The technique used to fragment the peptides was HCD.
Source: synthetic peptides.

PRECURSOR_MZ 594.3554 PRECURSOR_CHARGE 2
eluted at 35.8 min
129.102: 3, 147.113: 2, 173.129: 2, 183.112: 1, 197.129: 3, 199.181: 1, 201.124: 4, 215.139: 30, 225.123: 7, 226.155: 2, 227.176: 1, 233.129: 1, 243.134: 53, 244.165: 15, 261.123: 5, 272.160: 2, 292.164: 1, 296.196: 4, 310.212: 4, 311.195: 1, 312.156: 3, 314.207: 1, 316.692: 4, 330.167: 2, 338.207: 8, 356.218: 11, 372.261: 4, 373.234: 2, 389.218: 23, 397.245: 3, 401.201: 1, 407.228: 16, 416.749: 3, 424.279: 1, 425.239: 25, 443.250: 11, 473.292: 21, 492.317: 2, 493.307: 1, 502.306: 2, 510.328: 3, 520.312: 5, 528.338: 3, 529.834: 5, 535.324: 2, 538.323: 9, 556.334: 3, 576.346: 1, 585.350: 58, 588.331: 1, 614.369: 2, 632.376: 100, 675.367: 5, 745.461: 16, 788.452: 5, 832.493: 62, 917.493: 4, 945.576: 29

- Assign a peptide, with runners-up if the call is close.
  ELISLPYKPK
How sure: firm, 99%

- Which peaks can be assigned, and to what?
  129.102 y1-H2O, 147.113 y1, 173.129 internal IS-CO, 183.112 internal IS-H2O, 199.181 internal LI-CO, 201.124 internal IS, 215.139 a2, 225.123 b2-H2O, 226.155 y2-H2O, 227.176 internal LI, 233.129 internal PY-CO, 243.134 b2, 244.165 y2, 261.123 internal PY, 292.164 internal YK, 296.196 internal LIS-H2O, 314.207 internal LIS, 316.692 y5++, 338.207 b3-H2O, 356.218 b3, 372.261 y3, 373.234 y6++, 389.218 internal PYK, 416.749 y7++, 425.239 b4-H2O, 443.250 b4, 473.292 y8++, 502.306 internal LPYK, 528.338 a5, 529.834 y9++, 535.324 y4, 538.323 b5-H2O, 556.334 b5, 585.350 precursor-H2O++, 632.376 y5, 745.461 y6, 832.493 y7, 945.576 y8

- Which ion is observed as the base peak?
  m/z 632.376 represents y5, namely the last 5 residues (PYKPK), charge 1+.

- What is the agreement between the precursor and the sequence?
  The calculated m/z equals 594.3554; accordingly, the error equals +0.1 ppm.

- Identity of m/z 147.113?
  The peak at m/z 147.113 is y1: the last residue (K), charge 1+.

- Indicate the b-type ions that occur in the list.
  b2, b3, b4 and b5.